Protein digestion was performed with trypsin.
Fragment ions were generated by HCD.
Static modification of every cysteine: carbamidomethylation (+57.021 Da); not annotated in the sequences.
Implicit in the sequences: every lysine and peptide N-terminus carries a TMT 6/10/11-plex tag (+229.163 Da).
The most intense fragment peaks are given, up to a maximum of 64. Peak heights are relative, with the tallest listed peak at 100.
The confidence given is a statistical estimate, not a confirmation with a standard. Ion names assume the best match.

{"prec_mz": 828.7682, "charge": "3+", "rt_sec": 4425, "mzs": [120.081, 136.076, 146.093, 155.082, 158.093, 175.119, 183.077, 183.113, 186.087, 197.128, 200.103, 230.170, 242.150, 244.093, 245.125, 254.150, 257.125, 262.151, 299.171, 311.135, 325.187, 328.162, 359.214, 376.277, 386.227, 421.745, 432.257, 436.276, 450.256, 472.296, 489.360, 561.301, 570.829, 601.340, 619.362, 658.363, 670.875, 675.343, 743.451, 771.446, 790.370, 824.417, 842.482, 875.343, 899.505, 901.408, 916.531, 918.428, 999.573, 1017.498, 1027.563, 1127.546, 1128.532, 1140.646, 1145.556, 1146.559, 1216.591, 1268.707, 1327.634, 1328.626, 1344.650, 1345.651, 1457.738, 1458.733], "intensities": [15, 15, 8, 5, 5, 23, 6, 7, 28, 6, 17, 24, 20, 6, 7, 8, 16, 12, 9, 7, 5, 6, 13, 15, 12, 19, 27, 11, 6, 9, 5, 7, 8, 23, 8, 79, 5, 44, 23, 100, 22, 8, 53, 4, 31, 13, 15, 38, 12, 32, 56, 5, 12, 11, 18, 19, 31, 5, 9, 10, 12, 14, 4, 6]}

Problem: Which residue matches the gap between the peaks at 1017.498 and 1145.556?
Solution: The gap is 128.058, which matches glutamine (Q), residue mass 128.059.

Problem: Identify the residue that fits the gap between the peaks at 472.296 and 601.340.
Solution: The observed gap, 129.044, agrees with the residue mass of glutamate (E), 129.043.

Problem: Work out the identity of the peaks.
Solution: 771.45 b5, 658.36 b4, 1027.56 b8, 842.48 b6, 675.34 y6, 918.43 y8, 1017.50 y9, 899.51 b7, 1216.59 y11, 186.09 GQ internal, 432.26 y4, 230.17 cleaved tag, 175.12 y1, 601.34 b3, 743.45 a5, 790.37 y7, 242.15 QL internal, 1146.56 y10 iso1, 1145.56 y10, 200.10 QA internal, 257.13 AGQ internal, 1345.65 y12 iso1, 359.21 b1, 901.41 y8-NH3, 1128.53 y10-NH3, 262.15 y2, 999.57 a8, 1344.65 y12, 1140.65 b9, 472.30 b2, 1327.63 y12-NH3, 299.17 GQL internal, 245.13 y2-NH3, 561.30 y5, 1458.73 y13 iso1, 328.16 QAQ internal, 244.09 QD internal, 1268.71 b10, 158.09 y1-NH3, 1127.55 y10-H2O, 1457.74 y13

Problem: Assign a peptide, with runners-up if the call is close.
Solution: ELEGLAGQLQAQVQDNEGLSR, firm

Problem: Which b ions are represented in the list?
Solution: b1, b2, b3, b4, b5, b6, b7, b8, b9 and b10.

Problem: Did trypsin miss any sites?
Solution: None were missed.

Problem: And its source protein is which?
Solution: Golgin subfamily A member 2 (GOLGA2, Q08379), residues 475 to 495.

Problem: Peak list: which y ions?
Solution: y1, y2, y4, y5, y6, y7, y8, y9, y10, y11, y12 and y13.